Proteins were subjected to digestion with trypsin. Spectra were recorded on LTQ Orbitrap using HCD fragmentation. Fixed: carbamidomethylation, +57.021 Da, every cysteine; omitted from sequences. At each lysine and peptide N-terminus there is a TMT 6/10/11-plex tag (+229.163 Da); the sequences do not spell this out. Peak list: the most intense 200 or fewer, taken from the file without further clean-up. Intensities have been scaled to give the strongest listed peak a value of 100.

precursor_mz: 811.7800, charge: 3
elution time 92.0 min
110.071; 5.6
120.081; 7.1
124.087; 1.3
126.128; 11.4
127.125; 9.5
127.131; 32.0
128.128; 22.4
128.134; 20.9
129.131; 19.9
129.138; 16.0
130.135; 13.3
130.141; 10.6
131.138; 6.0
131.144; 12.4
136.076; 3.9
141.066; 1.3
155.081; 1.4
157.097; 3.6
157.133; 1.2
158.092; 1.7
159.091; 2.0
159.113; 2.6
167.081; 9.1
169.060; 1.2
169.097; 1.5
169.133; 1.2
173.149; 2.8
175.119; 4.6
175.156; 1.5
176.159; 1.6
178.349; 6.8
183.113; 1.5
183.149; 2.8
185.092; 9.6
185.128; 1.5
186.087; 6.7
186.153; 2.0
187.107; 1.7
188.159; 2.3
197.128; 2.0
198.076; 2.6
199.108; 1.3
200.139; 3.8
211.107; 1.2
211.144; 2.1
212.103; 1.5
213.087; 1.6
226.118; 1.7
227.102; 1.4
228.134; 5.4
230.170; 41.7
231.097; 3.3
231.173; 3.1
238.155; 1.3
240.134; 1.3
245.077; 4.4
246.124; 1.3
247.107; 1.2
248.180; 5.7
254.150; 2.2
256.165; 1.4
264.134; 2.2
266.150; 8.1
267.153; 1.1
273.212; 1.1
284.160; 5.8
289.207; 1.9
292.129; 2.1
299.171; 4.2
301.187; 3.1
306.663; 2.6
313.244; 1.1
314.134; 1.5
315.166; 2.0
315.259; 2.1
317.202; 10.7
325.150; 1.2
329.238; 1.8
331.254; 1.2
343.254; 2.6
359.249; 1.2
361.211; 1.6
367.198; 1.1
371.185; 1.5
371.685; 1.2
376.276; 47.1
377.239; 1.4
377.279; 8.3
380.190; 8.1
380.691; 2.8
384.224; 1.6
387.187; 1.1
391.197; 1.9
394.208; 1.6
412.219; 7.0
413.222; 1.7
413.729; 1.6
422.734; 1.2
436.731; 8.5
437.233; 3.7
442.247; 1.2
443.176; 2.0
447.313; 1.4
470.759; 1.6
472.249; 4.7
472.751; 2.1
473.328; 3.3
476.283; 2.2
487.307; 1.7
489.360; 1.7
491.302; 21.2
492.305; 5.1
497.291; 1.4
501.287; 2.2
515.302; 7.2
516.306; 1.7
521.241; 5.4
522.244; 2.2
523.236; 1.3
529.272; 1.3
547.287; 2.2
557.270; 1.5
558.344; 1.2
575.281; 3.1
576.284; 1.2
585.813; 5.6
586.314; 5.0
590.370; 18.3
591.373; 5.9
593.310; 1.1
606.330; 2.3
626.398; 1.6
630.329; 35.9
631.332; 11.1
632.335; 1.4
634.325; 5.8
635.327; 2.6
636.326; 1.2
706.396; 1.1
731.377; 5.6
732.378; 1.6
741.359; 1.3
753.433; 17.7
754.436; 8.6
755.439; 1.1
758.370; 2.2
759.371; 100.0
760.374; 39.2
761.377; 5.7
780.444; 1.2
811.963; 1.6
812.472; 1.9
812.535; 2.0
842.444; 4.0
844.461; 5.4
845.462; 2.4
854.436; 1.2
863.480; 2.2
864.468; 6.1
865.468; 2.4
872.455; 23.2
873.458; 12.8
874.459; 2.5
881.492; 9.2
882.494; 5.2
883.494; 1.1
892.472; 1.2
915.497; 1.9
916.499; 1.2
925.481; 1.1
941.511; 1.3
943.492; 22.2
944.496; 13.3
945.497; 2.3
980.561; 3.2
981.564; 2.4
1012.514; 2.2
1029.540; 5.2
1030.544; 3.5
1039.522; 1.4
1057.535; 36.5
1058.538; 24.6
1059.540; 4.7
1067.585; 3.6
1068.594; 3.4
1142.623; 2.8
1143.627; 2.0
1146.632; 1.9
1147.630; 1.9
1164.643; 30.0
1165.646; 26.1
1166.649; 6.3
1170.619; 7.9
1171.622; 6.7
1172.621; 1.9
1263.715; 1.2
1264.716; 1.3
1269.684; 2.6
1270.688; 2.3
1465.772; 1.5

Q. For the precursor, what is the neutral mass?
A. A neutral mass of 2432.318 Da follows from (m/z − 1.00728) × 3.

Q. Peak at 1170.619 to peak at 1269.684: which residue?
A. They sit 99.065 apart, and that matches valine (V) (residue mass 99.068).

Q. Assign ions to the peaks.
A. 376.28 y1+ | 491.30 y2+ | 590.37 y3+ | 753.43 y4+ | 881.49 y5+ | 980.56 y6+ | 1067.59 y7+ | 1164.64 y8+ | 1263.72 y9+ | 317.20 b1+ | 515.30 b3+ | 630.33 b4+ | 759.37 b5+ | 872.46 b6+ | 943.49 b7+ | 1057.54 b8+ | 1170.62 b9+ | 1269.68 b10+ | 359.25 y1-NH3+ | 863.48 y5-H2O+ | 864.47 y5-NH3+ | 1146.63 y8-H2O+ | 497.29 b3-H2O+ | 741.36 b5-H2O+ | 854.44 b6-H2O+ | 925.48 b7-H2O+ | 1039.52 b8-H2O+ | 289.21 a1+ | 487.31 a3+ | 731.38 a5+ | 844.46 a6+ | 915.50 a7+ | 1029.54 a8+ | 1142.62 a9+ | 157.10 int(PS-CO) | 157.13 int(IA-CO) | 158.09 int(AN-CO) | 159.11 int(SV-CO) | 167.08 int(PS-H2O) | 169.10 int(SV-H2O) | 169.13 int(VP-CO) | 185.09 int(PS) | 185.13 int(IA) | 186.09 int(AN) | 187.11 int(SV) | 197.13 int(VP) | 199.11 int(PT) | 200.14 int(NL-CO) | 228.13 int(NL) | 245.08 int(DE) | 264.13 int(QY-CO) | 266.15 int(VPS-H2O) | 284.16 int(VPS) | 292.13 int(QY) | 299.17 int(IAN) | 314.13 int(PTD) | 315.17 int(SVQ) | 391.20 int(VQY) | 412.22 int(PSVQ) | 443.18 int(PTDE) | 575.28 int(PSVQY) | 136.08 imm(Y) | 230.17 intact tag | 126.13 reporter ion | 127.13 reporter ion | 127.13 reporter ion | 128.13 reporter ion | 128.13 reporter ion | 129.13 reporter ion | 129.14 reporter ion | 130.14 reporter ion | 130.14 reporter ion | 131.14 reporter ion | 131.14 reporter ion | 231.17 intact tag isotope | 267.15 int(VPS-H2O) isotope | 377.28 y1+ isotope | 413.22 int(PSVQ) isotope | 492.31 y2+ isotope | 516.31 b3+ isotope | 576.28 int(PSVQY) isotope | 591.37 y3+ isotope | 631.33 b4+ isotope | 632.34 b4+ 2nd isotope | 732.38 a5+ isotope | 754.44 y4+ isotope | 755.44 y4+ 2nd isotope | 760.37 b5+ isotope | 761.38 b5+ 2nd isotope | 845.46 a6+ isotope | 865.47 y5-NH3+ isotope | 873.46 b6+ isotope | 874.46 b6+ 2nd isotope | 882.49 y5+ isotope | 883.49 y5+ 2nd isotope | 916.50 a7+ isotope | 944.50 b7+ isotope | 945.50 b7+ 2nd isotope | 981.56 y6+ isotope | 1030.54 a8+ isotope | 1058.54 b8+ isotope | 1059.54 b8+ 2nd isotope | 1068.59 y7+ isotope | 1143.63 a9+ isotope | 1147.63 y8-H2O+ isotope | 1165.65 y8+ isotope | 1166.65 y8+ 2nd isotope | 1171.62 b9+ isotope | 1172.62 b9+ 2nd isotope | 1264.72 y9+ isotope | 1270.69 b10+ isotope

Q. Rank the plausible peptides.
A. SPTDEIANLVPSVQYVDK (confident)

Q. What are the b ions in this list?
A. b1, b3, b4, b5, b6, b7, b8, b9 and b10.

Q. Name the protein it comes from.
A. Adenylate cyclase type 9 (ADCY9, O60503, Homo sapiens), residues 1273 to 1290.

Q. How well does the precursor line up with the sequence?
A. Theoretical m/z = 811.7808, thus error = -0.9 ppm.

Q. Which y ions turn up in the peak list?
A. y1, y2, y3, y4, y5, y6, y7, y8 and y9.